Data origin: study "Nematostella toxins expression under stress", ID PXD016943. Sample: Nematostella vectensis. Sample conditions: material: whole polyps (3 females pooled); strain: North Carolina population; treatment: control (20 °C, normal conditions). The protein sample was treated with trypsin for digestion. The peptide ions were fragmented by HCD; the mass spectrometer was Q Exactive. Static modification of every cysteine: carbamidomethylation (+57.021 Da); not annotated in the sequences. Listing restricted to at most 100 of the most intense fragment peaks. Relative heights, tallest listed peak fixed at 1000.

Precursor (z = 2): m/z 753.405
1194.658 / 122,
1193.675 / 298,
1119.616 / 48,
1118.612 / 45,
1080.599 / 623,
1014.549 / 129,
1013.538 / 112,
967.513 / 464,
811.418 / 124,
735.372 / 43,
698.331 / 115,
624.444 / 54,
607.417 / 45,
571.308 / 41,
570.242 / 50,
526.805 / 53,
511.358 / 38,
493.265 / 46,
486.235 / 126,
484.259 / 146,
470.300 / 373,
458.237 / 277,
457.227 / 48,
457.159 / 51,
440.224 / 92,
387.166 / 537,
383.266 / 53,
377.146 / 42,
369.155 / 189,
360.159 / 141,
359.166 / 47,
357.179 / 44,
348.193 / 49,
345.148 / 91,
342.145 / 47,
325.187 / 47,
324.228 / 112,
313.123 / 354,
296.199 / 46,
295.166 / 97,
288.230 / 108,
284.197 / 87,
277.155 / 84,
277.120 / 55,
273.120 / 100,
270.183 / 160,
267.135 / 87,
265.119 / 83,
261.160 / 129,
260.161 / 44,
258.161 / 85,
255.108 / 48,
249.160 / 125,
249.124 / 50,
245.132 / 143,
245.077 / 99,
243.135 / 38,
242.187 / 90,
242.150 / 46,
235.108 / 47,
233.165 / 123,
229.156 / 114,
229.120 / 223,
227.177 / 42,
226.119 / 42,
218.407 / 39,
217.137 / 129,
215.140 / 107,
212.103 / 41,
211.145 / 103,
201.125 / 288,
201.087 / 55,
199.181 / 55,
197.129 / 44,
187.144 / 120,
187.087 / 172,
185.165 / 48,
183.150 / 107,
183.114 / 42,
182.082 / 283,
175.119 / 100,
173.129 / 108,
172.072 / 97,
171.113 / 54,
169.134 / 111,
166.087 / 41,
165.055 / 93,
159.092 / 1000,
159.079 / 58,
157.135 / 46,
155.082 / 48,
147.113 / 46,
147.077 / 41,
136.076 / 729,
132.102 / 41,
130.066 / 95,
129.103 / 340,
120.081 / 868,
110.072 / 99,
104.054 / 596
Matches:
#1 VGILKPDEDILMY, high, 99%
PTMs: none
Elemental formula: C69H112N14O21S
Monoisotopic mass: 1504.7847 Da
Cleavages seen: 7 of 12
Protein: Calcium-transporting ATPase (NEMVEDRAFT_v1g166010, A7S3H9)
Location: 658-670
Protein's organism: Nematostella vectensis
Cleavage: one end was not made by the enzyme
Order not shown by the fragments: V1-I3, P6-D9
What each peak is: {"imm M": 104.05, "a(2)": 129.10, "imm Y": 136.08, "y(1)": 182.08, "a(3)": 242.19, "b(3)": 270.18, "int GIL": 284.20, "b(6)-NH3++": 296.20, "y(2)": 313.12, "b(4)": 383.27, "int PDED": 457.16, "b(9)++": 484.26, "b(5)": 511.36, "int PDEDI": 570.24, "b(9)": 967.51, "b(10)": 1080.60, "b(11)": 1193.68}